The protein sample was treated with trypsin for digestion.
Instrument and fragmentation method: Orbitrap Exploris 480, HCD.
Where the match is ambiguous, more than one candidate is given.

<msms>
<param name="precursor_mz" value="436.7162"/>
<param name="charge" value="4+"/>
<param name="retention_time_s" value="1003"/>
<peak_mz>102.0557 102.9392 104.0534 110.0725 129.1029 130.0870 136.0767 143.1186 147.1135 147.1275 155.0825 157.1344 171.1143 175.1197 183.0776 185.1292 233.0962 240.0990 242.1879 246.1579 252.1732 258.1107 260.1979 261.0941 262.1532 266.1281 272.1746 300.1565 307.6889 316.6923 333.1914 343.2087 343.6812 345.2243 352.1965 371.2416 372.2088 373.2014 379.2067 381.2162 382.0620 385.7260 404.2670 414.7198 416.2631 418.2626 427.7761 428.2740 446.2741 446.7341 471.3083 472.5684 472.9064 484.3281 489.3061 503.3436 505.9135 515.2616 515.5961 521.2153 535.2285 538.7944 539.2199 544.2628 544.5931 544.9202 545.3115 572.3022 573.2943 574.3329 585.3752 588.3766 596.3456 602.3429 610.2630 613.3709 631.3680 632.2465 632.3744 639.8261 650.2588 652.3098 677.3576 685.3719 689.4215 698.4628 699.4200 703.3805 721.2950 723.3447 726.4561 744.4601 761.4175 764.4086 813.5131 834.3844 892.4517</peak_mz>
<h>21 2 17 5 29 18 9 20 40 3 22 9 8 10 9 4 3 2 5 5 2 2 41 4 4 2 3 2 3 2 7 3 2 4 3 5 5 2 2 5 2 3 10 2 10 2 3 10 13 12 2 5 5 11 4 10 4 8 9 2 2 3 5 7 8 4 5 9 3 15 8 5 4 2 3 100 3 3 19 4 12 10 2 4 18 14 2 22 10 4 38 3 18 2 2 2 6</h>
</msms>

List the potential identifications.
EAGAHSDALMEEVTRK [99%]

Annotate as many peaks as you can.
a1 (102.0557) | immonium M (104.0534) | immonium H (110.0725) | y1-18 (129.1029) | y1-17 (130.0870) | y1 (147.1135) | b2-18 (183.0776) | b3-18 (240.0990) | y4^2+ (252.1732) | b3 (258.1107) | GAH internal (266.1281) | DAL internal (300.1565) | y5-18^2+ (307.6889) | y5^2+ (316.6923) | y6-18^2+ (372.2088) | y6^2+ (381.2162) | y3 (404.2670) | y7^2+ (446.7341) | y12^3+ (472.5684) | y12^3+ iso1 (472.9064) | y14^3+ (515.2616) | y14^3+ iso1 (515.5961) | b6-18 (535.2285) | y9^2+ (538.7944) | y5 (632.3744) | y11^2+ (639.8261) | b7-18 (650.2588) | b8-18 (721.2950) | y6 (761.4175) | b9-18 (834.3844) | y7 (892.4517)

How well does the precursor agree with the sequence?
Error in ppm: +5.7 (calculated m/z 436.7137).

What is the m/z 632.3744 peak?
The annotation at m/z 632.3744 is y5, which stands for the last 5 residues (EVTRK), charge 1+.

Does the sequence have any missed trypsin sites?
Count: 1. Location: after R15.

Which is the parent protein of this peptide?
Ribonucleoside-diphosphate reductase (C3Y92_19175, A0A4P6HQG1, Solidesulfovibrio carbinolicus), residues 830 to 845.